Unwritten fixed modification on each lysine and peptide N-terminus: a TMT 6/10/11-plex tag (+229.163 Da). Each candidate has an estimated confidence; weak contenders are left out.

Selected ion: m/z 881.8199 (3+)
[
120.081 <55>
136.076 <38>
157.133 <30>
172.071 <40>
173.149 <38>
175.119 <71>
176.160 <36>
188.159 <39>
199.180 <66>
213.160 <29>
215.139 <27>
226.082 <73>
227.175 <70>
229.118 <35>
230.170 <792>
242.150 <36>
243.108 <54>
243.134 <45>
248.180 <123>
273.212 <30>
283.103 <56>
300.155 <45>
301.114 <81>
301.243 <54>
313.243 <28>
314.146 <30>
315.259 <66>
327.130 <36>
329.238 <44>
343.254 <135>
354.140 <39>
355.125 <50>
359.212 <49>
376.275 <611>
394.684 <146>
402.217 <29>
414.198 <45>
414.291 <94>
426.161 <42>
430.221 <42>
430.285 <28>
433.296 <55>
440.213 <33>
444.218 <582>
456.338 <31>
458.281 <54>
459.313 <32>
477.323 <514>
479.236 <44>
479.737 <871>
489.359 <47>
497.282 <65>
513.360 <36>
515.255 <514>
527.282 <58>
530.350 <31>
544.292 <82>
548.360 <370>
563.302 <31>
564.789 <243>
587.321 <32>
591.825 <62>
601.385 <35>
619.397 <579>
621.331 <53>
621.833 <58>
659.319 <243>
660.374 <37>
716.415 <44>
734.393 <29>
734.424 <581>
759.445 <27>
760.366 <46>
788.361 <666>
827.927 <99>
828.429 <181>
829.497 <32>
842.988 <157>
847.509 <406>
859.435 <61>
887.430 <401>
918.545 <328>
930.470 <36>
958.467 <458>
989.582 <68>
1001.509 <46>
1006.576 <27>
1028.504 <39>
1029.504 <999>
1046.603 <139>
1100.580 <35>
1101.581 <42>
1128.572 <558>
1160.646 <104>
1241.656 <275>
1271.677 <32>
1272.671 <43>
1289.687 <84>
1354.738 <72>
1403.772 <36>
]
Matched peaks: 376.275 [y1]; 477.323 [y2]; 548.360 [y3]; 619.397 [y4]; 734.424 [y5]; 847.509 [y6]; 918.545 [y7]; 989.582 [y8]; 1046.603 [y9]; 1160.646 [y10]; 1289.687 [y11]; 359.212 [b1]; 544.292 [b3]; 659.319 [b4]; 788.361 [b5]; 887.430 [b6]; 958.467 [b7]; 1029.504 [b8]; 1128.572 [b9]; 1241.656 [b10]; 1354.738 [b11]; 459.313 [y2-H2O]; 530.350 [y3-H2O]; 601.385 [y4-H2O]; 716.415 [y5-H2O]; 829.497 [y6-H2O]; 1271.677 [y11-H2O]; 1272.671 [y11-NH3]; 760.366 [a5]; 859.435 [a6]; 930.470 [a7]; 1001.509 [a8]; 1100.580 [a9]; 172.071 [int. NG]; 199.180 [int. LI-CO]; 213.160 [int. VL]; 215.139 [int. IE-CO]; 227.175 [int. LI]; 229.118 [int. EV]; 242.150 [int. VAA]; 243.108 [int. NGA]; 243.134 [int. IE]; 300.155 [int. EVA]; 301.114 [int. GQD]; 314.146 [int. NGAA]; 414.198 [int. IENG]; 230.170 [tag ion]; 1101.581 [a9 isotope]
Proposed peptide: EGQDEVAAVLIENGAALDAATK
Confidence: strong
Modifications: only the fixed ones; Chemical formula: C108[13C]8H193N27[15N]2O40; Calculated mass: 2642.4169 Da; Mass error: +7.9 ppm; Bond coverage: 20 of 21; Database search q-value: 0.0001; Residues whose order the peaks leave open: G2-Q3

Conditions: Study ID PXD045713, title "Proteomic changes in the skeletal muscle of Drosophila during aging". Source organism: Drosophila melanogaster. Sample details: run type: fraction series; strain: w1118; material: thorax (skeletal muscle), male; mixed conditions: age 1 week and 8 weeks; fraction: 6. The protein sample was treated with trypsin for digestion. Acquisition details: instrument Orbitrap Fusion, fragmentation HCD.